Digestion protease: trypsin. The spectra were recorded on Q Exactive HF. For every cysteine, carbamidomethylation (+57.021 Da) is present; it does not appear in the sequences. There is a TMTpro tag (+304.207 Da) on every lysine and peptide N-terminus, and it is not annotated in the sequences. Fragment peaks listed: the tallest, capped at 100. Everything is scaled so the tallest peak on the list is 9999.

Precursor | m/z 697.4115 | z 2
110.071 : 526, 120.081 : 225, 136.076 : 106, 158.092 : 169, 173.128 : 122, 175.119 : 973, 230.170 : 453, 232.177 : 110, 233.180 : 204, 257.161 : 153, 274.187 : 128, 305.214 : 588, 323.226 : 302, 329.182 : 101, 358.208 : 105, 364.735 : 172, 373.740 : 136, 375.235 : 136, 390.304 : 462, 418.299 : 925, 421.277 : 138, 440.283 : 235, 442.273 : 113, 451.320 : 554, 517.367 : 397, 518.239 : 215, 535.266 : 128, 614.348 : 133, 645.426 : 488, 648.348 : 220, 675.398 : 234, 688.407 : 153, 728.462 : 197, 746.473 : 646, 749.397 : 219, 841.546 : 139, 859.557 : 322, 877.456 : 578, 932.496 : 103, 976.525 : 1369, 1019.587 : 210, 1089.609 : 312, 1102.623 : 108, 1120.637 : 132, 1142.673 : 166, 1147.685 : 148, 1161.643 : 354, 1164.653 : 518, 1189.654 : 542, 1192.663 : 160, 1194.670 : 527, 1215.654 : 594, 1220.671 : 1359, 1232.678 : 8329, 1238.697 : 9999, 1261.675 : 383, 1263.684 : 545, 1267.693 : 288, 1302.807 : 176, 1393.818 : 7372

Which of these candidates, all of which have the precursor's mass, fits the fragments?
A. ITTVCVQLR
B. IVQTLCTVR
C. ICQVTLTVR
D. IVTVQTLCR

Chosen: B (IVQTLCTVR). The b and y ions that match come to 3 for A, 15 for B, 7 for C and 5 for D.

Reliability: 99%
Explained peaks: 1393.818 -> parent; 976.525 -> y8; 175.119 -> y1; 418.299 -> b1; 746.473 -> b4; 305.214 -> tag ion; 877.456 -> y7; 645.426 -> b3; 390.304 -> a1; 517.367 -> b2; 859.557 -> b5; 648.348 -> y5; 749.397 -> y6; 518.239 -> y4-NH3; 1019.587 -> b6; 728.462 -> b4-H2O; 158.092 -> y1-NH3; 257.161 -> y2-NH3; 688.407 -> parent-H2O(2+); 841.546 -> b5-H2O; 375.235 -> y3; 1120.637 -> b7; 535.266 -> y4; 274.187 -> y2; 1102.623 -> b7-H2O; 358.208 -> y3-NH3